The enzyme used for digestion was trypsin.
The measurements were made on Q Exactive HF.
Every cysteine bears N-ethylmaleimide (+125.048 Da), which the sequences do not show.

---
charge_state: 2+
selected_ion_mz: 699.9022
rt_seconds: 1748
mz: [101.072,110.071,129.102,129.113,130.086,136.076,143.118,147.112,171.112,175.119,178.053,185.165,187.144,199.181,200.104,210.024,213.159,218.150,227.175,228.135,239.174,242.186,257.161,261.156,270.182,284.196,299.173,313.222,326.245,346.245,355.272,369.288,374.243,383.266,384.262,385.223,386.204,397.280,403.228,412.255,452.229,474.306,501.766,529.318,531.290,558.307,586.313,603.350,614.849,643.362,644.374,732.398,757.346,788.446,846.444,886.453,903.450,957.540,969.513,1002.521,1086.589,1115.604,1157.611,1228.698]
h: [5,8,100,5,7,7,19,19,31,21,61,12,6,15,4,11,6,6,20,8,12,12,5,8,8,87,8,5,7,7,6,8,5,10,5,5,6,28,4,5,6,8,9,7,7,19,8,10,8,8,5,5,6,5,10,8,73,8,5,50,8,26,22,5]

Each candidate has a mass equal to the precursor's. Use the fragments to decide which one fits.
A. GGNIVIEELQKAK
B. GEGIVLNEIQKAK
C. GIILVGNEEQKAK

Select C (GIILVGNEEQKAK). Matching b and y ions: 5 for A, 4 for B and 18 for C.

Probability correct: 99%
Peak assignments:
y1-H2O 129.102
b3 284.196
y8 903.450
y9 1002.521
b2 171.112
b4 397.280
y10 1115.604
internal-II 227.175
a2 143.118
y1 147.112
y10++ 558.307
internal-II-CO 199.181
internal-LV-CO 185.165
y5 603.350
internal-ILVG 383.266
y7 846.444
y9++ 501.766
y5-NH3 586.313
y11++ 614.849
y4 474.306
a4 369.288
internal-LVG 270.182
y3 346.245
y1-NH3 130.086
internal-ILV 326.245
y8++ 452.229
internal-LV 213.159
internal-EQK 386.204
y2 218.150
y6 732.398
internal-QK 257.161
Imm-Q 101.072
y11 1228.698